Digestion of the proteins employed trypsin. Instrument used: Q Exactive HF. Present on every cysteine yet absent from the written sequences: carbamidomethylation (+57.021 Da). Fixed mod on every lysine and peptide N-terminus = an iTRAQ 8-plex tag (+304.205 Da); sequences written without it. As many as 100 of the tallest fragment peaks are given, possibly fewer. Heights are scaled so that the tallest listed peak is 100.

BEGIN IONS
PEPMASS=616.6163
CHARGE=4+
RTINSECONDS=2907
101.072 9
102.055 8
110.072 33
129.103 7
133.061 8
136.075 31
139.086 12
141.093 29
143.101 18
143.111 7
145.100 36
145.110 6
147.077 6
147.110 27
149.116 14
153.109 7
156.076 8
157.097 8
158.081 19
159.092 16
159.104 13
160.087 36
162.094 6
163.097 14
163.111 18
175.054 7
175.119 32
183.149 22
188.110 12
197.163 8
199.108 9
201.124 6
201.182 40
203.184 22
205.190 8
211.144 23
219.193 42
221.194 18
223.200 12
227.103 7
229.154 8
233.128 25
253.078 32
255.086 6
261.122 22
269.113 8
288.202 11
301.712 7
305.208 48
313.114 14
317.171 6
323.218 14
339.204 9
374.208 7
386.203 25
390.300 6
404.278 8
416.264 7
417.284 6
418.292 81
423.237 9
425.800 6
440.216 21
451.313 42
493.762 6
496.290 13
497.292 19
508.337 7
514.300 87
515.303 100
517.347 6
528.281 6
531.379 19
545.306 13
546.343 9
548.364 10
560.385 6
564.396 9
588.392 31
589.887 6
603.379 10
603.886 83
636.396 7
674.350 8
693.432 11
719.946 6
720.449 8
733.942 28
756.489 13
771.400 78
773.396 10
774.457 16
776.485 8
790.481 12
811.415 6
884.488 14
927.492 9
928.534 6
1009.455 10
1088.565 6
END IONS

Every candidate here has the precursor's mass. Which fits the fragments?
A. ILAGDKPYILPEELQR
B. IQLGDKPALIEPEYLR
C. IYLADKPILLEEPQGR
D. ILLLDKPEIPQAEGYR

The answer is ILAGDKPYILPEELQR, option A. Matches (b and y ions) = 13 for A, 3 for B, 2 for C and 3 for D.

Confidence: 0.99
What each peak is: 101.072 is imm Q | 102.055 is imm E | 136.075 is imm Y | 175.119 is y1 | 374.208 is internal-PYI | 386.203 is y6^2 | 390.300 is a1 | 416.264 is y3 | 418.292 is b1 | 528.281 is y4-17 | 531.379 is b2 | 545.306 is y4 | 603.886 is b6^2 | 674.350 is y5 | 733.942 is b8^2 | 771.400 is y6 | 774.457 is b5 | 790.481 is b9^2 | 884.488 is y7